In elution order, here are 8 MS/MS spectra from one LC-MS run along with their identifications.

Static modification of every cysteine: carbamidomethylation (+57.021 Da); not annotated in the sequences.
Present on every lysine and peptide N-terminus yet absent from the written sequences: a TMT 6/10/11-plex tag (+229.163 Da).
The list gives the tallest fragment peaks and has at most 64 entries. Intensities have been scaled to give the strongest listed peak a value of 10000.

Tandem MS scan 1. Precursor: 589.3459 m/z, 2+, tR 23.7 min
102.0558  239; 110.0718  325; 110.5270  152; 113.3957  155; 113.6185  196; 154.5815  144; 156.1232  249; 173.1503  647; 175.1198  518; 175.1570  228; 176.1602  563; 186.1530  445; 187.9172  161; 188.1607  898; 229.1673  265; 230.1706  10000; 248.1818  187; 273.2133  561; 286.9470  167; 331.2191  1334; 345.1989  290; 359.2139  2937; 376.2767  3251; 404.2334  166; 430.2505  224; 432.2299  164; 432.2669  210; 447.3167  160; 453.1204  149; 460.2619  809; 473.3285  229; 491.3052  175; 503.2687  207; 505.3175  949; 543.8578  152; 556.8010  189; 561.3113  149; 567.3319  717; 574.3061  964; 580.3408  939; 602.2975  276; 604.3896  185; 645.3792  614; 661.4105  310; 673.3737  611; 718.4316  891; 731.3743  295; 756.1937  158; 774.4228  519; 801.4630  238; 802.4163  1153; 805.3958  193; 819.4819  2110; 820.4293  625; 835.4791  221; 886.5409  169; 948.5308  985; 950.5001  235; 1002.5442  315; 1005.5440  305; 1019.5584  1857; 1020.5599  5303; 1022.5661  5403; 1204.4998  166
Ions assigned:
y1 +K	376.2767
y2 +E	505.3175
y3 +V	604.3896
y4 +G	661.4105
y5 +G	718.4316
y6 +T	819.4819
b1 +E	359.2139
b2 +T	460.2619
b4 +GG	574.3061
b5 +V	673.3737
b6 +E	802.4163
y6-H2O	801.4630
a1	331.2191
a2	432.2669
a5	645.3792
a6	774.4228
precursor-H2O++	580.3408
imm(E)	102.0558
tag ion	230.1706
ID: ETGGVEK
Estimated confidence: confident, 99%

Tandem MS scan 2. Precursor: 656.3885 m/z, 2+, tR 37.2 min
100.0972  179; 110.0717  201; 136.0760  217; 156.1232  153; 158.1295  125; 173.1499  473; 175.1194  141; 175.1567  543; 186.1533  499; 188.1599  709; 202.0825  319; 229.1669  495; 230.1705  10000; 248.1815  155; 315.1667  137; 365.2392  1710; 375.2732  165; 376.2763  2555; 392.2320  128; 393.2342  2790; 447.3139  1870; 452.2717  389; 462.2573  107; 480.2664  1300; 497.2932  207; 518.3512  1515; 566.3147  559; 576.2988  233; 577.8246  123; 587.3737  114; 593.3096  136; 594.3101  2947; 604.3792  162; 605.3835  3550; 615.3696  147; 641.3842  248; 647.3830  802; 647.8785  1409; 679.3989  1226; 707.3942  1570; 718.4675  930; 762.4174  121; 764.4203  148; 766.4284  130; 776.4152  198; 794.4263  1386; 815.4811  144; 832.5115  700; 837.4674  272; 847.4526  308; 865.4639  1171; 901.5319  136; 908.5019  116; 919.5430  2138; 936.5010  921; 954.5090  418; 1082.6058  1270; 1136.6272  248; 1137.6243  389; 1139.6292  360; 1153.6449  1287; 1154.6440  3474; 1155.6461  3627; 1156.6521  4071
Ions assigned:
y1 +K	376.2763
y2 +A	447.3139
y3 +A	518.3512
y4 +S	605.3835
y5 +I	718.4675
y6 +N	832.5115
y7 +S	919.5430
b1 +Y	393.2342
b2 +S	480.2664
b3 +N	594.3101
b4 +I	707.3942
b5 +S	794.4263
b6 +A	865.4639
b7 +A	936.5010
y4-H2O	587.3737
y6-NH3	815.4811
y7-H2O	901.5319
b2-H2O	462.2573
b3-H2O	576.2988
b5-H2O	776.4152
b6-H2O	847.4526
a1	365.2392
a2	452.2717
a3	566.3147
a4	679.3989
a5	766.4284
a6	837.4674
a7	908.5019
precursor-H2O++	647.3830
precursor-NH3++	647.8785
internal SN	202.0825
internal SNI	315.1667
imm(Y)	136.0760
tag ion	230.1705
ID: YSNISAAK
Estimated confidence: confident, 99%

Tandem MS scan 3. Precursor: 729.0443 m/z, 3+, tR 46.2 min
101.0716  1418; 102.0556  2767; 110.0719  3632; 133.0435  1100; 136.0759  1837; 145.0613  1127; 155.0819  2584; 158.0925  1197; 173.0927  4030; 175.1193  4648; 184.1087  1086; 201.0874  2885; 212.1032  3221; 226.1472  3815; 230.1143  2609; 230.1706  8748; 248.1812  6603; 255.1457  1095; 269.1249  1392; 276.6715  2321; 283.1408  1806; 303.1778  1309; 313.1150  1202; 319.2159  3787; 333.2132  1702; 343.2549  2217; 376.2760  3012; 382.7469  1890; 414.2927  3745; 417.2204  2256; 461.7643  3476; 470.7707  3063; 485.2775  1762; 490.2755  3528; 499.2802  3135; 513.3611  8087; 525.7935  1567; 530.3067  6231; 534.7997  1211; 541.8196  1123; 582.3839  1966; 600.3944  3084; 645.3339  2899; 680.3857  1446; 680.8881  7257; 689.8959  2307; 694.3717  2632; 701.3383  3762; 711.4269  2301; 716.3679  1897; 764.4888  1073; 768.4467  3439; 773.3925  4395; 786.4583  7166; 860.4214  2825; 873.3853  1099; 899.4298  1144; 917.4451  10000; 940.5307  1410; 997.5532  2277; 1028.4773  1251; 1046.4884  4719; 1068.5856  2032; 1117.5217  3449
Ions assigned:
y1 +R	175.1193
y2 +Q	303.1778
y3 +N	417.2204
y4 +L	530.3067
y5 +D	645.3339
y6 +A	716.3679
y7 +G	773.3925
y8 +S	860.4214
y9 +G	917.4451
y10 +E	1046.4884
y11 +A	1117.5217
b1 +L	343.2549
b2 +A	414.2927
b3 +V	513.3611
b4 +S	600.3944
b6 +EG	786.4583
b8 +PG	940.5307
b9 +G	997.5532
b10 +A	1068.5856
y1-NH3	158.0925
y9-H2O	899.4298
y10-H2O	1028.4773
b4-H2O	582.3839
b5-H2O	711.4269
b6-H2O	768.4467
internal GS	145.0613
internal GP	155.0819
internal AE-CO	173.0927
internal AE	201.0874
internal GPG	212.1032
internal GPGG	269.1249
internal PGGA	283.1408
imm(Q)	101.0716
imm(E)	102.0556
tag ion	230.1706
ID: LAVSEGPGGAAEGSGADLNQR
Estimated confidence: confident, 99%

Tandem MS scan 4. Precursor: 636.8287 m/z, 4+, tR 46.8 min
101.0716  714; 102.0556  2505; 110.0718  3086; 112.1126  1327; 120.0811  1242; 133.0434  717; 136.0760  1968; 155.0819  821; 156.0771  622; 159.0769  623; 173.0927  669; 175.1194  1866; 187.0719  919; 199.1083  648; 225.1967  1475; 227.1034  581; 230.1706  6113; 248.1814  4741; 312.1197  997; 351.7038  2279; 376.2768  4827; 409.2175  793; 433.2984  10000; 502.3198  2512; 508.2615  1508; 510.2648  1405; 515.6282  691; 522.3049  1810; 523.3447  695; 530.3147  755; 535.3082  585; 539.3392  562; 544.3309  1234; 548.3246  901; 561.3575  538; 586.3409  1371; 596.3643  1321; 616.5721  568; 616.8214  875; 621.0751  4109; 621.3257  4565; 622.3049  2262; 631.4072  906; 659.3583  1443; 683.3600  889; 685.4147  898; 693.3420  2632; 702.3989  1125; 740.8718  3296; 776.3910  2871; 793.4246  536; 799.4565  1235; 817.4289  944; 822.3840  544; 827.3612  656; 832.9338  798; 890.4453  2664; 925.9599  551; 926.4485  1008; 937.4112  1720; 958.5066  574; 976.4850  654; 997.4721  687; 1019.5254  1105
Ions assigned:
y1 +K	376.2768
y2 +G	433.2984
b2 +YD	508.2615
b3 +N	622.3049
b4 +A	693.3420
b5 +E	822.3840
b6 +D	937.4112
b8++ +AK	683.3600
b9++ +D	740.8718
b10++ +A	776.3910
b11++ +L	832.9338
b12++ +D	890.4453
b13++ +A	925.9599
y3-NH3	530.3147
internal DAK	544.3309
internal DAKD	659.3583
imm(E)	102.0556
imm(Y)	136.0760
tag ion	230.1706
ID: YDNAEDAKDALDAM(ox)NGK
Estimated confidence: confident, 99%

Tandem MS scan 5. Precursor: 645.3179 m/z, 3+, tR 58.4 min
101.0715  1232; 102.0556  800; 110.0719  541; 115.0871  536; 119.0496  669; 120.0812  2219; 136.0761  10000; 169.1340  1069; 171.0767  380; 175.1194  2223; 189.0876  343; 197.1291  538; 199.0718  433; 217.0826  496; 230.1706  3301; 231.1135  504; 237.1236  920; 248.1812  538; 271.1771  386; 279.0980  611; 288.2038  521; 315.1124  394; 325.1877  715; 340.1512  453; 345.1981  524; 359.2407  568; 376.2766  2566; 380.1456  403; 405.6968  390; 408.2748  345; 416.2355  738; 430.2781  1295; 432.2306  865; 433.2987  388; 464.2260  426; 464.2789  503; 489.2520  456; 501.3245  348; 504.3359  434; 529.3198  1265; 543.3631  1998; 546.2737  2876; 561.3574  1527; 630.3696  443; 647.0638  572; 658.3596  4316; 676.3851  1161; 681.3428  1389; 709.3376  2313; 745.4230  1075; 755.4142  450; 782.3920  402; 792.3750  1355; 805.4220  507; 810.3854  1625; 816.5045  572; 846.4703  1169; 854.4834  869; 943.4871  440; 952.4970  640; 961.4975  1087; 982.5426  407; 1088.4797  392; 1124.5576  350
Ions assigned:
y1 +R	175.1194
y2 +I	288.2038
y3 +A	359.2407
y4 +A	430.2781
y5 +L	543.3631
y7 +SD	745.4230
y8 +T	846.4703
y9 +D	961.4975
y10 +Y	1124.5576
b2 +SD	432.2306
b3 +G	489.2520
b4 +G	546.2737
b5 +Y	709.3376
b6 +T	810.3854
b8 +YD	1088.4797
y2-NH3	271.1771
y9-H2O	943.4871
b6-H2O	792.3750
a5	681.3428
a6	782.3920
internal TS-H2O	171.0767
internal TS	189.0876
internal DT-H2O	199.0718
internal DT	217.0826
internal YD	279.0980
internal TYD	380.1456
imm(Y)	136.0761
tag ion	230.1706
ID: SDGGYTYDTSDLAAIR
Estimated confidence: confident, 99%

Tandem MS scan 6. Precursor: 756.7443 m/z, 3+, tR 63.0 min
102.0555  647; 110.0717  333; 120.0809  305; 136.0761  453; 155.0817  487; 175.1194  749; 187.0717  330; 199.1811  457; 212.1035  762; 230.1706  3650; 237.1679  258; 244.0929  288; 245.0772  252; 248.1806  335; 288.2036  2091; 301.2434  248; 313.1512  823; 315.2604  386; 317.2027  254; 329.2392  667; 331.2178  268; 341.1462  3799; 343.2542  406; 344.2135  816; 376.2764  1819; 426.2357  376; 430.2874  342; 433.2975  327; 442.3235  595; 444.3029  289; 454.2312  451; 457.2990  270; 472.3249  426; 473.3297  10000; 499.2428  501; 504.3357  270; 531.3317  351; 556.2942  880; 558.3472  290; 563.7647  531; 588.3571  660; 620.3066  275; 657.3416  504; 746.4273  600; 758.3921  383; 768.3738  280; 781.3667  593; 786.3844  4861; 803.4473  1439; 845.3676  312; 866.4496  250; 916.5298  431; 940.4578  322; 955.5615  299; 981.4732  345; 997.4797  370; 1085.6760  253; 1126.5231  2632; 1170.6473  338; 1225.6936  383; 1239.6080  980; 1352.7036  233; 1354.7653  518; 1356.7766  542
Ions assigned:
y1 +K	376.2764
y2 +P	473.3297
y2++	237.1679
y3 +D	588.3571
y5 +GT	746.4273
y6 +G	803.4473
y7 +L	916.5298
b1 +N	344.2135
b3 +PD	556.2942
b4 +T	657.3416
b5 +E	786.3844
b7 +PG	940.4578
b8 +G	997.4797
b9 +E	1126.5231
b10 +L	1239.6080
b11 +L	1352.7036
b5-H2O	768.3738
a5	758.3921
internal PG	155.0817
internal GE	187.0717
internal PGG	212.1035
internal GGE	244.0929
internal EPGG	341.1462
internal PGGEL	454.2312
imm(E)	102.0555
tag ion	230.1706
ID: NPDTEPGGELLLGGTDPK
Estimated confidence: confident, 99%

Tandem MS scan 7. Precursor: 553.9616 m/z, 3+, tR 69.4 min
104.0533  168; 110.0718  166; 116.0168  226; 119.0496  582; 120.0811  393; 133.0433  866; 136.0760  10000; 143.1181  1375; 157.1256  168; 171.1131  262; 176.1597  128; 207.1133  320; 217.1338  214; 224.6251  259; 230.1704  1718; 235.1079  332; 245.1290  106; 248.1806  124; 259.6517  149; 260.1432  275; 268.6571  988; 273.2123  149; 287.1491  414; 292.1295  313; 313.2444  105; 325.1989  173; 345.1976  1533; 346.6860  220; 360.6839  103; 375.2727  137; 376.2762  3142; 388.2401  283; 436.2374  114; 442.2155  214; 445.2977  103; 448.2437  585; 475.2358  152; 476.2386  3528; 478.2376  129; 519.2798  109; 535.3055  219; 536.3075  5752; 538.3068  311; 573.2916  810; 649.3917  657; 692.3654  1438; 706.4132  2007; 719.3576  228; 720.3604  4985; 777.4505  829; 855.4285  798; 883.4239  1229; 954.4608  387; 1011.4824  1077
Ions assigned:
y1 +K	376.2762
y2 +C	536.3075
y2++	268.6571
y3 +L	649.3917
y3++	325.1989
y4 +G	706.4132
y5 +A	777.4505
b1 +D	345.1976
b2 +M	476.2386
b3 +P	573.2916
b4 +F	720.3604
b5 +Y	883.4239
b6 +A	954.4608
b7 +G	1011.4824
y2-NH3	519.2798
y2-NH3++	260.1432
a2	448.2437
a4	692.3654
a5	855.4285
internal GL-CO	143.1181
internal GL	171.1131
internal YA-CO	207.1133
internal PF-CO	217.1338
internal YA	235.1079
internal PF	245.1290
internal YAG	292.1295
imm(M)	104.0533
imm(F)	120.0811
imm(C(cam))	133.0433
imm(Y)	136.0760
tag ion	230.1704
ID: DMPFYAGLCK
Estimated confidence: confident, 99%

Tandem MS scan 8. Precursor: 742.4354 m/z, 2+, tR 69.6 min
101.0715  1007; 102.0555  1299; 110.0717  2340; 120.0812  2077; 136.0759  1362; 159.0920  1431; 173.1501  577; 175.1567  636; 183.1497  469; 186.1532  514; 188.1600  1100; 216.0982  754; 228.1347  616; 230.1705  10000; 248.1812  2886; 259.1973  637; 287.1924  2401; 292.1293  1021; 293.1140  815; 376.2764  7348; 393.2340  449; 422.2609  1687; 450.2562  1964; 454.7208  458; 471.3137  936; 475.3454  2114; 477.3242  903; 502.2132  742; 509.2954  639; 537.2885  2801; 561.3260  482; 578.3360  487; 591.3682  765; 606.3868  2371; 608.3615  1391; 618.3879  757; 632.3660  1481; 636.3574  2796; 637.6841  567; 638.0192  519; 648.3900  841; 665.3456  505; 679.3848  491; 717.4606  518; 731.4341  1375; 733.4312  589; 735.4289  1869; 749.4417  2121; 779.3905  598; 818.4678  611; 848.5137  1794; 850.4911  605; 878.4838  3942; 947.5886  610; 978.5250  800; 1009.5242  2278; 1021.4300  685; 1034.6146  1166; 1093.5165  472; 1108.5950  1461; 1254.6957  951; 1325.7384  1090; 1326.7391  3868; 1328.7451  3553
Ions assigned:
y1 +K	376.2764
y2 +V	475.3454
y3 +M	606.3868
y4 +E	735.4289
y5 +L	848.5137
y6 +V	947.5886
y7 +S	1034.6146
b1 +G	287.1924
b2 +Y	450.2562
b3 +S	537.2885
b4 +V	636.3574
b5 +L	749.4417
b6 +E	878.4838
b7 +M	1009.5242
b8 +V	1108.5950
b5-H2O	731.4341
a1	259.1973
a2	422.2609
a3	509.2954
a4	608.3615
a6	850.4911
precursor-H2O++	733.4312
imm(E)	102.0555
imm(Y)	136.0759
tag ion	230.1705
ID: GYSVLEMVK
Estimated confidence: confident, 99%

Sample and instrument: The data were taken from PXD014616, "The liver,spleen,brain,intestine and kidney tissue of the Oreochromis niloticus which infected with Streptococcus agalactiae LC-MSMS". The sample was obtained from Oreochromis niloticus niloticus. Nile tilapia were infected with a virulent Streptococcus agalactiae strain (HN016) or its attenuated passage-derived strain (YM001), alongside uninfected controls, to study how the pathogen causes acute meningitis. Host tissues were analysed by TMT-labelled quantitative proteomics with high-pH peptide fractionation. Experimental condition: fraction: 5. The proteins were cleaved with trypsin. The fragmentation method was HCD, and the measurements were made on Q Exactive.